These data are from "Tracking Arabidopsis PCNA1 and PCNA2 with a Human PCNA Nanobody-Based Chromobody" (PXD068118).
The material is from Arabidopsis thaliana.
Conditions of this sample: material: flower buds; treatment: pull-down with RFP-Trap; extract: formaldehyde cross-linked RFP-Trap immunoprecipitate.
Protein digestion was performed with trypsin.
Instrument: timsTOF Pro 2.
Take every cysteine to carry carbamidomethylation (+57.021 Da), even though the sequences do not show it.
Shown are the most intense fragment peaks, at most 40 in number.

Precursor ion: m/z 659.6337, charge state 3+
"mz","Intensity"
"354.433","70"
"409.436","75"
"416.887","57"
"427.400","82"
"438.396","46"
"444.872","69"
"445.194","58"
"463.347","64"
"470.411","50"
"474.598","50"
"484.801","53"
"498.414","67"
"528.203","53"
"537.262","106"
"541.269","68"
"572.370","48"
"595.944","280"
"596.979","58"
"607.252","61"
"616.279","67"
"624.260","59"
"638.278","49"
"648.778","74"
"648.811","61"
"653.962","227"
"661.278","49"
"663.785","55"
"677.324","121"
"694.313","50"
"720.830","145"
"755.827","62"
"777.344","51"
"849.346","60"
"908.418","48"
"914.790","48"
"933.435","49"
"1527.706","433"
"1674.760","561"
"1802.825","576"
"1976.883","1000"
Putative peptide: SSQFSSGSQSSRDVTSSSR
Estimated confidence: 90%
Mods: none; Chemical formula: C76H125N27O35; Monoisotopic mass: 1975.8831 Da; Error: -2.0 ppm; Share of listed intensity explained: 65%; Cleavages seen: 7 of 18; Protein: Keratin, type I cytoskeletal 14 (KRT14, P02533); Position in protein: 428-446; Species: Homo sapiens; Observed mass: 1975.879 Da
Assigned peaks: 537.262 -> y5 | 541.269 -> y10++ | 648.811 -> y12++ | 677.324 -> y13++ | 1527.706 -> y15 | 1674.760 -> y16 | 1802.825 -> y17 | 624.260 -> b6 | 720.830 -> b14++ | 755.827 -> y15-NH3++ | 653.962 -> prec-NH3+++ | 1976.883 -> prec